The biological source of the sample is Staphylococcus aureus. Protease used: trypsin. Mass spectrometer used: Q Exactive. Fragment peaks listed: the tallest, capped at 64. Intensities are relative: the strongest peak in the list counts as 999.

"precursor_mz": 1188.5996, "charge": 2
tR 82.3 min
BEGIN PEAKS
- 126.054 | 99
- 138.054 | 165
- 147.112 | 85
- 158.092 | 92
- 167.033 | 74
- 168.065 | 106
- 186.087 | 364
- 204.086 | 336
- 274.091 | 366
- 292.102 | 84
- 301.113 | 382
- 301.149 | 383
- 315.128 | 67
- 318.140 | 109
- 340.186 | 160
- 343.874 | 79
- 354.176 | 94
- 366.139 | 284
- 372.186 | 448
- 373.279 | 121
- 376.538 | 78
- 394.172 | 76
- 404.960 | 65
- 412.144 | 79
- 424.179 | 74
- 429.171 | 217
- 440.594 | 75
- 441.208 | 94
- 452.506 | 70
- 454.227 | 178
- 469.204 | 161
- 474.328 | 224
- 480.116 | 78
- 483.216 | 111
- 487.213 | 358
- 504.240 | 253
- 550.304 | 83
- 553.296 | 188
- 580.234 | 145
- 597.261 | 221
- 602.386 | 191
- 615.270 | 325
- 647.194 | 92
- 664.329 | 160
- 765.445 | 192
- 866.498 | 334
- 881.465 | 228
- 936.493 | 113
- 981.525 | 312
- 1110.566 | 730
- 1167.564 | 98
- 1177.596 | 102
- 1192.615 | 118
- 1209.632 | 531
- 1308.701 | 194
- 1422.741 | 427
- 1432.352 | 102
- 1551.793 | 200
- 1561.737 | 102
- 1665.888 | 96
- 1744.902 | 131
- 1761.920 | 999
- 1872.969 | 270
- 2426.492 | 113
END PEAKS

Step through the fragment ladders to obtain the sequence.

The precursor, m/z 1188.5996 with charge state 2+, has neutral mass 2375.185 Da.

Reading from the C-terminal end, the y series starts at water plus a proton (19.018):
y1 147.112: +128.094 = K
y3 373.279: +226.167 = tentatively L/I + L/I
y4 474.328: +101.049 = T
y5 602.386: +128.058 = Q
y6 765.445: +163.059 = Y
y7 866.498: +101.053 = T
y8 981.525: +115.027 = D
y9 1110.566: +129.041 = E
y10 1209.632: +99.066 = V
y11 1308.701: +99.069 = V
y12 1422.741: +114.040 = N
y13 1551.793: +129.052 = E
y15 1761.920: +210.127 = tentatively L/I + P, order unknown
Delta (MH+ - last y): 614.27 = a gap of unknown composition

b ions in order from the N-terminus, measured from a proton (1.007):
b? 301.149: +300.142 = tentatively H + Y, or N + W, order unknown
b? 372.186: +71.037 = A
b? 487.213: +115.027 = D
b? 615.270: +128.057 = Q
b? 1167.564: +552.294 = a gap of unknown composition

Reading, N- to C-terminus: (300.142 Da)ADQ(210.127 Da)ENVVEDTYQT(226.167 Da)K (unresolved stretches are given as masses).

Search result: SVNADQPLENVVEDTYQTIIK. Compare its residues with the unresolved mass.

SVN weighs 300.143, for the gap of 300.142.
PL weighs 210.137, for the gap of 210.127.
II weighs 226.168, for the gap of 226.167.
Total: 2375.186 Da calculated, 2375.185 Da from the precursor.

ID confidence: 99%
Fragment assignments: 147.112 -> y1, 158.092 -> NA-CO internal, 186.087 -> NA internal, 301.113 -> NAD internal, 301.149 -> b3, 315.128 -> ADQ internal, 340.186 -> PLE internal, 354.176 -> b4-H2O, 372.186 -> b4, 373.279 -> y3, 429.171 -> NADQ internal, 454.227 -> DQPL internal, 469.204 -> b5-H2O, 474.328 -> y4, 487.213 -> b5, 553.296 -> PLENV internal, 597.261 -> b6-H2O, 602.386 -> y5, 615.270 -> b6, 765.445 -> y6, 866.498 -> y7, 881.465 -> y15²⁺, 936.493 -> y16-H2O²⁺, 981.525 -> y8, 1110.566 -> y9, 1167.564 -> b11, 1192.615 -> y10-NH3, 1209.632 -> y10, 1308.701 -> y11, 1422.741 -> y12, 1551.793 -> y13, 1744.902 -> y15-NH3, 1761.920 -> y15, 1872.969 -> y16-NH3